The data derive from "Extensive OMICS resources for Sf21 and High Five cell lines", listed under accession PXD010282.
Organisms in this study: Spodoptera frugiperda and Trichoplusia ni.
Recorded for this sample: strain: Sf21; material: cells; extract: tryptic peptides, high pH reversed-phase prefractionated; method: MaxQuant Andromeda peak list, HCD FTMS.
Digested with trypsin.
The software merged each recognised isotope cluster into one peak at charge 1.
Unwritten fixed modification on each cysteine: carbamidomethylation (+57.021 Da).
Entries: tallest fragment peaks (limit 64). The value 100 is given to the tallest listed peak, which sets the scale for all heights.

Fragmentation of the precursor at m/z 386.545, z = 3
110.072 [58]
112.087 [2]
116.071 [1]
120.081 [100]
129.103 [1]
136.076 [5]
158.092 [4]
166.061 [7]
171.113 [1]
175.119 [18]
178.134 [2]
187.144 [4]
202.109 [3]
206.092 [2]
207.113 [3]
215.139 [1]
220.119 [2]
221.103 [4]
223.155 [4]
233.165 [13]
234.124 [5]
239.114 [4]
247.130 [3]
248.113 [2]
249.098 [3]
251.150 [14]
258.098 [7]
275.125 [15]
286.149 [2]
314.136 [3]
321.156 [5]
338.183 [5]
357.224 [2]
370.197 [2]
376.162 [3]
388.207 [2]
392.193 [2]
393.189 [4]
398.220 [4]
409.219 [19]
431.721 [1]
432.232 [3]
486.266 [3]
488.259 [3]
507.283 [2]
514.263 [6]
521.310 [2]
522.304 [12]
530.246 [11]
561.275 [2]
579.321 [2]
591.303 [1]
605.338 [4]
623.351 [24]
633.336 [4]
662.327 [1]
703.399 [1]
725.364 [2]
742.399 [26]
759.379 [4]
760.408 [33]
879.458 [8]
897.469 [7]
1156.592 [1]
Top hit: FLHHTLAYR
Confidence in the match: near certain, 99%
Share of listed intensity explained: 79%
Bonds covered: 7 of 8
Precursor neutral mass: 1156.613 Da
Marked peaks:
120.081,imm(F)
110.072,imm(H)
760.408,y6
742.399,y6-H2O
623.351,y5
409.219,y3
175.119,y1
275.125,int HH
251.150,int LH
233.165,a2
522.304,y4
879.458,y7-H2O
897.469,y7
321.156,y2-NH3
338.183,y2
136.076,imm(Y)
187.144,int TL-CO
223.155,int LH-CO
398.220,b3
158.092,y1-NH3
239.114,int HT
605.338,y5-H2O
221.103,int HT-H2O
247.130,int HH-CO
392.193,y3-NH3
112.087,imm(R-NH3)
388.207,int LHH
215.139,int TL